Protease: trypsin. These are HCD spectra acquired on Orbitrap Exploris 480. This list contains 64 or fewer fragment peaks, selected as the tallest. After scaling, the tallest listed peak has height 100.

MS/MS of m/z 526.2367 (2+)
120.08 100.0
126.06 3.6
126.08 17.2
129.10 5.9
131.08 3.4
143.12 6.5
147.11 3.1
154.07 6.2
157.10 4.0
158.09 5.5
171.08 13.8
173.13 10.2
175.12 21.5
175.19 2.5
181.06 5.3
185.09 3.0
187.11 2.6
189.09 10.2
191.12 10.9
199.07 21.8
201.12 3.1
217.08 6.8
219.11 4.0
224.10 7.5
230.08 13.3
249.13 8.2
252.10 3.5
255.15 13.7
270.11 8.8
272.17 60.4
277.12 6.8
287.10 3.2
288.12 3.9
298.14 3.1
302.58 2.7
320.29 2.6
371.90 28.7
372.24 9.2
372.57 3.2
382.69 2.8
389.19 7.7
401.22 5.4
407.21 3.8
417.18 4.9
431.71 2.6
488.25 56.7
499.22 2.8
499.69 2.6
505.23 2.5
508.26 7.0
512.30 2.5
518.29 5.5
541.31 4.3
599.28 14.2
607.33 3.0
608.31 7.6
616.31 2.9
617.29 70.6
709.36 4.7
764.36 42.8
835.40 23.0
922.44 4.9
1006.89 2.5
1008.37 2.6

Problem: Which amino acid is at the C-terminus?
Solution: R, arginine.

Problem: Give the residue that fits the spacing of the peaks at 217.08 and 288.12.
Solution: The spacing comes out at 71.04. That corresponds to alanine (A), residue mass 71.04.

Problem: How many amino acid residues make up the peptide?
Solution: 9 residues.

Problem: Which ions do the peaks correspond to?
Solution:
175.12: y1 +R
272.17: y2 +P
401.22: y3 +E
488.25: y4 +S
617.29: y5 +Q[Deamidated]
764.36: y6 +F
382.69: y6++
835.40: y7 +A
922.44: y8 +S
217.08: b2 +ES
288.12: b3 +A
158.09: y1-NH3
255.15: y2-NH3
599.28: y5-H2O
199.07: b2-H2O
270.11: b3-H2O
417.18: b4-H2O
189.09: a2
191.12: internal-AF-CO
219.11: internal-AF
249.13: internal-FQ[Deamidated]-CO
277.12: internal-FQ[Deamidated]
120.08: imm F

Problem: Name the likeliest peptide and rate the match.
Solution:
1) ESAFQ[Deamidated]SEPR (confident)